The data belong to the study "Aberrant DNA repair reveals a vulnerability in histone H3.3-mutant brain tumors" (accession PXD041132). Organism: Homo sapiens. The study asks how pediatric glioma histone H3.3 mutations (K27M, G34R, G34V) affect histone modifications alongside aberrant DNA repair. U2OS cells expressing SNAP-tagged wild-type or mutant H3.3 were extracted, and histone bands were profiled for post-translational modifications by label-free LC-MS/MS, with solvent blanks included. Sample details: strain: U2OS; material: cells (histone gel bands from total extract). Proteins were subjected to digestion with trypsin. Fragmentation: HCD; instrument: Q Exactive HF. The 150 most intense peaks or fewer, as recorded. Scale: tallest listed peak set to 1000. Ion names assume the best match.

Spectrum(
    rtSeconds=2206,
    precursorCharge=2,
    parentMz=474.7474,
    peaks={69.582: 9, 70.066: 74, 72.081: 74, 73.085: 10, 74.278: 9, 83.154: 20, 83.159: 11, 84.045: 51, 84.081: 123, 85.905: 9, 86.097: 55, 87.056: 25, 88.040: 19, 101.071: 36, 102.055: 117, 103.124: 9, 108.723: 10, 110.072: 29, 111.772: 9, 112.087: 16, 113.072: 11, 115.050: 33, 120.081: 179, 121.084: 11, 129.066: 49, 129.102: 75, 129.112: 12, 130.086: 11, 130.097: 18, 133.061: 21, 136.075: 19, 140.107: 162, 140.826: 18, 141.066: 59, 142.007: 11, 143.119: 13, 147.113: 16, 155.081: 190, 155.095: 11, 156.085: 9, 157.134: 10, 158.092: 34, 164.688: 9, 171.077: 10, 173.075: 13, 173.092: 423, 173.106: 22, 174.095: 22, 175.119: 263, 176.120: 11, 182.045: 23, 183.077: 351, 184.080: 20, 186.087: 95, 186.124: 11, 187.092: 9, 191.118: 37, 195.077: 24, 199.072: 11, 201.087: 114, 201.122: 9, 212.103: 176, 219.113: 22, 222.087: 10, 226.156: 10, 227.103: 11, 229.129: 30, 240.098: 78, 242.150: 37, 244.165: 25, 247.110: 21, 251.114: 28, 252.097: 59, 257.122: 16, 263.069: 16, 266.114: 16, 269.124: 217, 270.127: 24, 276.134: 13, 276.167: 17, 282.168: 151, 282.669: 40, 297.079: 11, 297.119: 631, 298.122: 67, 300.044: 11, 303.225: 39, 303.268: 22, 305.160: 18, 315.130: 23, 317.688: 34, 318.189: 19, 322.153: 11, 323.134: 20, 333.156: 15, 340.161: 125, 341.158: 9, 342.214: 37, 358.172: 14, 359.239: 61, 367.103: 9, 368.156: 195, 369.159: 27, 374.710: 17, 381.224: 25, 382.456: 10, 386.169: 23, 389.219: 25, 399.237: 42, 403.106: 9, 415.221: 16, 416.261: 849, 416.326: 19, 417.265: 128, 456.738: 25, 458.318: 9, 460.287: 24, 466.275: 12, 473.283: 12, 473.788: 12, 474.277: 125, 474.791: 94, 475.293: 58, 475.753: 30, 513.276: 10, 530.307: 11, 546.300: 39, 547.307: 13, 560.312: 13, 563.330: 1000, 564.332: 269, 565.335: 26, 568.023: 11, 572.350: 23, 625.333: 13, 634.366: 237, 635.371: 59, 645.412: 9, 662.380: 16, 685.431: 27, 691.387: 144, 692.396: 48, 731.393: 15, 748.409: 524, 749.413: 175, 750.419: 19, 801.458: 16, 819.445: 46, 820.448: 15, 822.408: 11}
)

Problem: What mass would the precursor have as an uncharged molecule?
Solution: Computed: 947.480 Da. Method: (m/z − 1.00728) × 2.

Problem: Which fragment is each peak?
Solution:
- y(1), 175.119
- y(2), 359.239
- y(3), 416.261
- y(4), 563.330
- y(4)^2, 282.168
- y(5), 634.366
- y(5)^2, 317.688
- y(6), 691.387
- y(7), 748.409
- y(7)^2, 374.710
- y(8), 819.445
- b(2), 201.087
- b(4), 315.130
- b(5), 386.169
- y(1)-NH3, 158.092
- y(2)-NH3, 342.214
- y(3)-NH3, 399.237
- y(4)-NH3, 546.300
- b(2)-H2O, 183.077
- b(3)-H2O, 240.098
- b(4)-H2O, 297.119
- b(5)-H2O, 368.156
- a(1), 102.055
- a(2), 173.092
- a(5), 358.172
- internal GG-CO, 87.056
- internal AG-CO, 101.071
- internal GG, 115.050
- internal AG, 129.066
- internal AGG, 186.087
- internal AF-CO, 191.118
- internal AF, 219.113
- internal GK[+56.0262], 242.150
- internal AGGA, 257.122
- internal GAF, 276.134
- internal GGAF, 333.156
- internal FGK[+56.0262], 389.219
- immonium E-H2O, 84.045
- immonium R-NH3, 112.087
- immonium F, 120.081
- immonium R, 129.112
- immonium F iso1, 121.084
- a(2) iso1, 174.095
- y(1) iso1, 176.120
- b(2)-H2O iso1, 184.080
- internal AGG iso1, 187.092
- y(4)^2 iso1, 282.669
- b(4)-H2O iso1, 298.122
- y(5)^2 iso1, 318.189
- b(5)-H2O iso1, 369.159
- y(3) iso1, 417.265
- y(4)-NH3 iso1, 547.307
- y(4) iso1, 564.332
- y(4) iso2, 565.335
- y(5) iso1, 635.371
- y(6) iso1, 692.396
- y(7) iso1, 749.413
- y(7) iso2, 750.419
- y(8) iso1, 820.448

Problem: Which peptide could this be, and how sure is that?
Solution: EAGGAFGK[+56.0262]R (0.90)

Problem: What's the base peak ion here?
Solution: Ion: y(4). m/z: 563.330. Corresponds to the last 4 residues (FGKR), charge 1+.